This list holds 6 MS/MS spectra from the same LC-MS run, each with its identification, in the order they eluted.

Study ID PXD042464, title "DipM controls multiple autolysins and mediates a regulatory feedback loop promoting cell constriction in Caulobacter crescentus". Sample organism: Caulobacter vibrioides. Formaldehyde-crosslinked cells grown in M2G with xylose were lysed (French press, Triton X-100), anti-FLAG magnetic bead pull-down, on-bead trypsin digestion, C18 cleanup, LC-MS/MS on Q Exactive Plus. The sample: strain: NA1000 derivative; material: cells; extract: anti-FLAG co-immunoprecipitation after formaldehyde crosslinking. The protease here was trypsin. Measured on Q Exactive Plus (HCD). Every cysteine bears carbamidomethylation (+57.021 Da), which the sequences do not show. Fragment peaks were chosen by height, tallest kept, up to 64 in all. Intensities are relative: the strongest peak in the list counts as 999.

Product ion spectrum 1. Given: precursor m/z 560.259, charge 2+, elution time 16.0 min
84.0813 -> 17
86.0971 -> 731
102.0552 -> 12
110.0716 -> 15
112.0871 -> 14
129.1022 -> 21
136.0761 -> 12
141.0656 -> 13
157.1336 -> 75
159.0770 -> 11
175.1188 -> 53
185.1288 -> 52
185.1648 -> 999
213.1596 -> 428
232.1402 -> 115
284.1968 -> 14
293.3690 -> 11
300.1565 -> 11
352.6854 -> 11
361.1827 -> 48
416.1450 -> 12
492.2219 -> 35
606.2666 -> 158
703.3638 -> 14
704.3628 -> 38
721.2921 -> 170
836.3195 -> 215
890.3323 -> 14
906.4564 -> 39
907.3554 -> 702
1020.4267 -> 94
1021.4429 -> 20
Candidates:
1. VLADDNMEGR, probability 99%
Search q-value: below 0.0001
Neutral mass: 1118.503 Da
Explained peaks:
175.12  y1
232.14  y2
361.18  y3
492.22  y4
606.27  y5
721.29  y6
836.32  y7
907.36  y8
213.16  b2
284.20  b3
890.33  y8-NH3
185.16  a2
157.13  int. LA-CO
185.13  int. LA
300.16  int. LAD
86.10  L/I immonium
102.06  E immonium
112.09  R-NH3 immonium

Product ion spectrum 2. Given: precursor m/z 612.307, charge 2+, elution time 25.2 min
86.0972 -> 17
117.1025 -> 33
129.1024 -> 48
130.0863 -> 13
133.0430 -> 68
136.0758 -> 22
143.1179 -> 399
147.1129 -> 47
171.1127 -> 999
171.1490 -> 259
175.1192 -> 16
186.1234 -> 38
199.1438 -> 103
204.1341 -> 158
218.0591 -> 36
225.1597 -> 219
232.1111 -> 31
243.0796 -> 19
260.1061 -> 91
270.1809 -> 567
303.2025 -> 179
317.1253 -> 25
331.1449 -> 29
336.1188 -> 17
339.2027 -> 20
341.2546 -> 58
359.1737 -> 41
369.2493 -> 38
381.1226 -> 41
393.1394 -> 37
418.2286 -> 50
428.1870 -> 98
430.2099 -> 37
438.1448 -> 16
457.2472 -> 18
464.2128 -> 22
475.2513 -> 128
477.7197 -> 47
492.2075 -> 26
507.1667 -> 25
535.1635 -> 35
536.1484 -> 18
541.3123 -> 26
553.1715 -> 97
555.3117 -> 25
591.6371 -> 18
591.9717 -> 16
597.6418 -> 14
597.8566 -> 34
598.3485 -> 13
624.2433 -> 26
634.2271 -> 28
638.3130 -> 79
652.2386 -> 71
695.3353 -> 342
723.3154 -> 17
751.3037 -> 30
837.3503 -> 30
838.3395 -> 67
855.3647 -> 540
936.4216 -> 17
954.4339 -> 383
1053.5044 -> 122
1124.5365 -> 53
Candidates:
1. VAVVCGYGDVGK, probability 99%
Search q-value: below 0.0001
Neutral mass: 1222.599 Da
Explained peaks:
147.11  y1
204.13  y2
303.20  y3
418.23  y4
475.25  y5
638.31  y6
695.34  y7
855.36  y8
428.19  y8²⁺
954.43  y9
477.72  y9²⁺
1053.50  y10
1124.54  y11
171.11  b2
270.18  b3
369.25  b4
129.10  y1-H2O
130.09  y1-NH3
186.12  y2-H2O
837.35  y8-H2O
838.34  y8-NH3
936.42  y9-H2O
143.12  a2
341.25  a4
171.15  int. VV-CO
199.14  int. VV
218.06  int. CG
232.11  int. VC-CO
260.11  int. VC
317.13  int. VCG
336.12  int. YGD
359.17  int. VVC
381.12  int. CGY
393.14  int. GYGD
430.21  int. AVVC
438.14  int. CGYG
133.04  C(cam) immonium
136.08  Y immonium

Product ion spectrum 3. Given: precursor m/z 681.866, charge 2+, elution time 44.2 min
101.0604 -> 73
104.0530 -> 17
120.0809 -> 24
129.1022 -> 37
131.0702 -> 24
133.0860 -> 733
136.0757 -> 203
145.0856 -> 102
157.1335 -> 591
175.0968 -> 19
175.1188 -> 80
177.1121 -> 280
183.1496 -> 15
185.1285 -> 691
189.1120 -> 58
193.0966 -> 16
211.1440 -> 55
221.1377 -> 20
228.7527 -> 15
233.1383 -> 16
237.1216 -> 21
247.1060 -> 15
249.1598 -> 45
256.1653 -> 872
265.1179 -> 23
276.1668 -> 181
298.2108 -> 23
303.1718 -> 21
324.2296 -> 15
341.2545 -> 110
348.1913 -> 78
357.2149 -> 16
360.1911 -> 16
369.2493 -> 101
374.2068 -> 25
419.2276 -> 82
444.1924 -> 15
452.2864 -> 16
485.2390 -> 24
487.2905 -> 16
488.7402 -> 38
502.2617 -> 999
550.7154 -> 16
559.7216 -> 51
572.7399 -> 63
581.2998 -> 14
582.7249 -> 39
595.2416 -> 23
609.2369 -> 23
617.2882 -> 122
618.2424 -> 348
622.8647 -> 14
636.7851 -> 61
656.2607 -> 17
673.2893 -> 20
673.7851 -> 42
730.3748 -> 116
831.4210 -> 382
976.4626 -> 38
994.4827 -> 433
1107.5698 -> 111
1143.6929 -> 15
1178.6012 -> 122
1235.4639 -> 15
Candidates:
1. AIALYTIDPETR, probability 99%
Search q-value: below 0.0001
Neutral mass: 1361.717 Da
Explained peaks:
175.12  y1
276.17  y2
502.26  y4
617.29  y5
730.37  y6
831.42  y7
994.48  y8
1107.57  y9
1178.60  y10
185.13  b2
256.17  b3
369.25  b4
485.24  y4-NH3
488.74  y8-H2O²⁺
157.13  a2
341.25  a4
237.12  int. YT-CO
247.11  int. YT-H2O
265.12  int. YT
298.21  int. IAL
348.19  int. ALY
136.08  Y immonium

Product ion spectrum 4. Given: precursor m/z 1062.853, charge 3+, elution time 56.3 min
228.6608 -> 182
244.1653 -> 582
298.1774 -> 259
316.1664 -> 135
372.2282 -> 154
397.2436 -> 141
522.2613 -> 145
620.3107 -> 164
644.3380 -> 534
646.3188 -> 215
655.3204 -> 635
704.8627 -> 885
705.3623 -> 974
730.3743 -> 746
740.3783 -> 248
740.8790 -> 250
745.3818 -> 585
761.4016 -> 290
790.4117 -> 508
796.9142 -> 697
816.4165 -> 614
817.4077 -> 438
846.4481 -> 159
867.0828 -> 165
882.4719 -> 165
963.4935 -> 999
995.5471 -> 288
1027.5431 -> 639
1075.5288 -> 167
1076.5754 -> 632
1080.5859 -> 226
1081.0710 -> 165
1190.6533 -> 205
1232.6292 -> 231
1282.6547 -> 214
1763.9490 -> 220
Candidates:
1. TTFNCVTVDGDRSTNDTLLLFATGQSGAPK, probability 90%
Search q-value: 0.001
Neutral mass: 3185.537 Da
Explained peaks:
244.17  y2
372.23  y4
644.34  y7
745.38  y8
816.42  y9
963.49  y10
1076.58  y11
1232.63  y24²⁺
298.18  y3-NH3

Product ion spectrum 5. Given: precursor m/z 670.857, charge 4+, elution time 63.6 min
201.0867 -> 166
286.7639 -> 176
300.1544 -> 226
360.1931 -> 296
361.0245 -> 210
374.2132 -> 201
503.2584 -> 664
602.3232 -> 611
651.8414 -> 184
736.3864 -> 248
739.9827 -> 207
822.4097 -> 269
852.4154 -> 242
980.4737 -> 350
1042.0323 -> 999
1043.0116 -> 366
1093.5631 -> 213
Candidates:
1. GLEAVKPGATLGDIGHAIQSYVEAQR, probability 90%
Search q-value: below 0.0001
Neutral mass: 2679.399 Da
Explained peaks:
374.21  y3
503.26  y4
602.32  y5
852.42  y7
980.47  y8
1093.56  y9
736.39  y13²⁺
822.41  y15²⁺
1042.03  y20²⁺
300.15  b3
201.09  int. EA

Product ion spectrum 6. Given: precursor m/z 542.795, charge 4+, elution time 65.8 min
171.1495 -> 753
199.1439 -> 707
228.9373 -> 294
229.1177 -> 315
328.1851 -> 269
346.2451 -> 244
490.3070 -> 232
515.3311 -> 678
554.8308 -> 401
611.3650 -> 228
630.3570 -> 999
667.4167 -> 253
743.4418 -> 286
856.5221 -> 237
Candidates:
1. VVEFVDEEIEALQHAIAKK, probability 90%
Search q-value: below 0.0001
Neutral mass: 2167.151 Da
Explained peaks:
346.25  y3
667.42  y6
490.31  y9²⁺
554.83  y10²⁺
611.37  y11²⁺
199.14  b2
328.19  b3
171.15  a2
Looks chimeric with: LDLLDGLIGR, 2+, precursor 542.82. Ions: b2 229.12, y5 515.33, y6 630.36, y7 743.44, y8 856.52